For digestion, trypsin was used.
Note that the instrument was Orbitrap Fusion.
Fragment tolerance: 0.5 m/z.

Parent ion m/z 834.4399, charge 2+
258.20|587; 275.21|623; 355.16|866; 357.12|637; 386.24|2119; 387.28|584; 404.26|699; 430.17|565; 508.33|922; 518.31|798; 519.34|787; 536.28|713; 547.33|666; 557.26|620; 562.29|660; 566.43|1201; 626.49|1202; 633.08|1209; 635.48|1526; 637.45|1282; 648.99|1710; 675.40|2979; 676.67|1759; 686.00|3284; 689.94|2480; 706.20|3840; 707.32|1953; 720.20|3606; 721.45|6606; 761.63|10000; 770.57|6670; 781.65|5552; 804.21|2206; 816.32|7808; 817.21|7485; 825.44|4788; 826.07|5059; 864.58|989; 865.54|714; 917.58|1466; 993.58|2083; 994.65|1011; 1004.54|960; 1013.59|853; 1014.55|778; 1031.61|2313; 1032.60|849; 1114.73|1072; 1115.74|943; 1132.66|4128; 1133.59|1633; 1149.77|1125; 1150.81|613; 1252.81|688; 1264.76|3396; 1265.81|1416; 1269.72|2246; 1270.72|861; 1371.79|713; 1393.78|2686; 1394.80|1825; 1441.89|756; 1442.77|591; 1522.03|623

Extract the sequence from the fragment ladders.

Given a precursor m/z of 834.4399 and a charge of 2+, the neutral mass equals 1666.865 Da.

The y series goes from the C-terminus, and its starting value is water plus a proton (19.018):
y2 275.21: +256.19 = a mass that would fit K/Q + K/Q
y3 404.26: +129.05 = E
y5 675.40: +271.14 = maybe D + R; order not shown
y7 917.58: +242.18 = maybe E + L/I, or K/Q + N; order not shown
y8 1031.61: +114.03 = N
y9 1132.66: +101.05 = T
y10 1269.72: +137.06 = H
y12 1441.89: +172.17 = maybe A + T, or D + G; order not shown
How far from the last y ion to MH+? 225.98 = maybe E + P, or L/I + L/I; order not shown

b series | from N-terminus | start H+ (1.007):
b 536.28: +535.27 = unidentified residues
b 637.45: +101.17 = T
b 864.58: +227.13 = maybe A + R, or K/Q + V, or L/I + N; order not shown
b 993.58: +129.00 = E
b 1149.77: +156.19 = R
b 1264.76: +114.99 = D
b 1393.78: +129.02 = E
b 1522.03: +128.25 = K/Q
Last b ion to whole peptide (MH+, less water): 127.83 = K/Q

Joining the ladders at b 864.58 and y 917.58: 113.28 = L/I

Sequence with mass gaps: [225.98][172.17]HTNLERDE(K/Q)(K/Q). L is written for L/I.

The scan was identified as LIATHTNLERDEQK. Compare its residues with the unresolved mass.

- LI: calculated 226.168, observed 225.98
- AT: calculated 172.085, observed 172.17
Its calculated mass is 1666.864 Da, and the precursor gives 1666.865.

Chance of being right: 0.99
Assigned peaks: 258.20 -> y2-NH3, 275.21 -> y2, 386.24 -> y3-H2O, 404.26 -> y3, 508.33 -> a5, 518.31 -> b5-H2O, 536.28 -> b5, 626.49 -> y10-H2O++, 633.08 -> b11++, 635.48 -> y10++, 637.45 -> b6, 675.40 -> y5, 686.00 -> y11++, 721.45 -> y12++, 761.63 -> b13++, 825.44 -> precursor-H2O++, 864.58 -> b8, 917.58 -> y7, 993.58 -> b9, 994.65 -> b9 isotope, 1013.59 -> y8-H2O, 1031.61 -> y8, 1032.60 -> y8 isotope, 1114.73 -> y9-H2O, 1115.74 -> y9-H2O isotope, 1132.66 -> y9, 1133.59 -> y9 isotope, 1149.77 -> b10, 1150.81 -> b10 isotope, 1252.81 -> y10-NH3, 1264.76 -> b11, 1265.81 -> b11 isotope, 1269.72 -> y10, 1270.72 -> y10 isotope, 1393.78 -> b12, 1394.80 -> b12 isotope, 1441.89 -> y12, 1442.77 -> y12 isotope, 1522.03 -> b13